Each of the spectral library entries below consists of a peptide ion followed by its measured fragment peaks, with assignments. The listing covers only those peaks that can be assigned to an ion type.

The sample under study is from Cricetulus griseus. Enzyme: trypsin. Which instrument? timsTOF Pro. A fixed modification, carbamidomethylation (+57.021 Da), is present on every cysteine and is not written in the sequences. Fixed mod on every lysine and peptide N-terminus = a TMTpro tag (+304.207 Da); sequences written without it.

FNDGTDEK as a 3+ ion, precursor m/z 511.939
120.0810(100) "immonium F"
305.2160(16) "whole tag"
424.2870(15) "a1"
451.3170(19) "y1"
452.2840(37) "b1"
538.3300(6) "a2"
562.3560(3) "y2-H2O"
566.3260(34) "b2"
580.3630(12) "y2"
664.3300(5) "b3-NH3"
677.3800(2) "y3-H2O"
681.3490(11) "b3"
695.3890(9) "y3"
721.3520(5) "b4-NH3"
738.3690(9) "b4"
Conf.: confident

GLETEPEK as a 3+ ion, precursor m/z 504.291
362.2350(51) "b1"
447.3260(30) "a2"
451.3180(99) "y1"
475.3210(75) "b2"
562.3560(22) "y2-H2O"
576.3700(39) "a3"
580.3630(81) "y2"
604.3620(100) "b3"
677.4130(68) "y3"
687.4010(23) "b4-H2O"
705.4140(31) "b4"
Conf.: confident